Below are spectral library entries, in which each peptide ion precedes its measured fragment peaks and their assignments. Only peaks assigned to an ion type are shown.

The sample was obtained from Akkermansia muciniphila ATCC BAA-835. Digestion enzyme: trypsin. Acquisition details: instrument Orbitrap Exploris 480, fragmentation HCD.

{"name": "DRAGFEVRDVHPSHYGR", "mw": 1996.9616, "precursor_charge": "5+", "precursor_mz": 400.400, "ions": {"110.071": [53.60, "immonium H"], "120.081": [14.71, "immonium F"], "136.076": [40.43, "immonium Y"], "175.119": [100.00, "y1"], "266.635": [13.74, "y4(2+)"], "318.163": [13.54, "y8(3+)"], "358.676": [32.86, "y6(2+)"], "395.203": [22.14, "y3"], "466.240": [12.17, "b8(2+)"], "523.753": [56.99, "b9(2+)"], "573.290": [17.88, "b10(2+)"], "619.295": [12.52, "y5"]}}
ID confidence: 0.99